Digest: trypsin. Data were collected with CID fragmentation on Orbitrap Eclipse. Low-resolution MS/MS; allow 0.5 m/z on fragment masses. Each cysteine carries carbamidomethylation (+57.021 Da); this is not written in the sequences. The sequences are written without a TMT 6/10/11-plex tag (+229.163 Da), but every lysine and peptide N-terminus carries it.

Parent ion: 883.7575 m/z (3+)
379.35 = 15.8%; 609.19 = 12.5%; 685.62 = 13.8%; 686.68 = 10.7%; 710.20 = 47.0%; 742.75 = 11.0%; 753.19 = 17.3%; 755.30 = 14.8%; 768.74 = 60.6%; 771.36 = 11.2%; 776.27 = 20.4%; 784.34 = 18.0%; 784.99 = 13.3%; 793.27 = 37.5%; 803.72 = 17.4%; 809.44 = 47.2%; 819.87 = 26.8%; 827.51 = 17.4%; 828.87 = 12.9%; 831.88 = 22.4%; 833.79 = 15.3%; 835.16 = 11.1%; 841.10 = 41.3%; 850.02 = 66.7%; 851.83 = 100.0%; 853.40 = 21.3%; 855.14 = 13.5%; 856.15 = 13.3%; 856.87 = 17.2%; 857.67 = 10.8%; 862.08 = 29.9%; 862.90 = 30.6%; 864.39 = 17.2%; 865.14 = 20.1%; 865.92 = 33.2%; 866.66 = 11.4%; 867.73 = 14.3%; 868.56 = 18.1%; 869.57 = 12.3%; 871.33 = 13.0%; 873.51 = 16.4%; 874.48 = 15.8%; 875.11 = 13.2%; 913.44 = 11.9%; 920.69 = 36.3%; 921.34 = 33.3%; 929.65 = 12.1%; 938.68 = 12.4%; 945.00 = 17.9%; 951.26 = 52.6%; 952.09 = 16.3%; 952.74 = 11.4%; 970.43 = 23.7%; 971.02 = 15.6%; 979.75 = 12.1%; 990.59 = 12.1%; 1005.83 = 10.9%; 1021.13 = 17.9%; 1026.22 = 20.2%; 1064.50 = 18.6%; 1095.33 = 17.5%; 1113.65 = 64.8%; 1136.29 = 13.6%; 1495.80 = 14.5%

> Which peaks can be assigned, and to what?
850.02 b13^2, 1113.65 y20^2, 768.74 y14^2, 951.26 y9, 809.44 y7, 710.20 y6, 841.10 b13-H2O^2, 793.27 b12^2, 920.69 b15^2, 970.43 b16^2, 1064.50 y10, 784.34 b12-H2O^2, 1021.13 b17^2, 753.19 b5, 952.09 y9+i, 379.35 y3, 1136.29 b19^2, 609.19 y5, 913.44 b6, 742.75 b11^2, 1005.83 y18^2

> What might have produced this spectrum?
#1 HGESICLSPCNTLAAVTDDFGR (confidence 0.99)